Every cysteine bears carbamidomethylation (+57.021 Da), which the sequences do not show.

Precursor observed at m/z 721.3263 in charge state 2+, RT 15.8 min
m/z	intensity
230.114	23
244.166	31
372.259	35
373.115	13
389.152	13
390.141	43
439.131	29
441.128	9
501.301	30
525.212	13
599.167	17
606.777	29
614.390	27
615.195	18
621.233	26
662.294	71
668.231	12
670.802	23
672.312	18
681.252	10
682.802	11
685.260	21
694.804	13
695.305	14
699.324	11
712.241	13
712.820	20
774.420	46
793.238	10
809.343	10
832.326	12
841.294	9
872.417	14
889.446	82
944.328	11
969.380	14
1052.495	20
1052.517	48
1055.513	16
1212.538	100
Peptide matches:
  TQCYDCIEKPK: almost certain
Modifications: only the fixed ones; Calculated mass: 1440.6377 Da; Mass error: +0.2 ppm; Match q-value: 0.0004; Precursor neutral mass: 1440.638 Da; Order taken from the database: P10-K11
Fragment ions: 230.114 -> b2, 244.166 -> y2, 372.259 -> y3, 373.115 -> b3-NH3, 389.152 -> internal-DCI, 390.141 -> b3, 439.131 -> internal-CYD, 501.301 -> y4, 606.777 -> y9++, 614.390 -> y5, 662.294 -> y10-NH3++, 668.231 -> b5, 670.802 -> y10++, 712.820 -> parent-NH3++, 774.420 -> y6, 872.417 -> y7-NH3, 889.446 -> y7, 1052.517 -> y8, 1212.538 -> y9

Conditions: The sample was obtained from Adineta vaga. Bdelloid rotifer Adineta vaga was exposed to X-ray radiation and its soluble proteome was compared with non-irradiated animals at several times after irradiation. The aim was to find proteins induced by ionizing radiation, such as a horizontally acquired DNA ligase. Conditions of this sample: material: whole animal soluble protein extract. Enzyme used for proteolysis: trypsin. Instrument for these spectra: timsTOF Pro.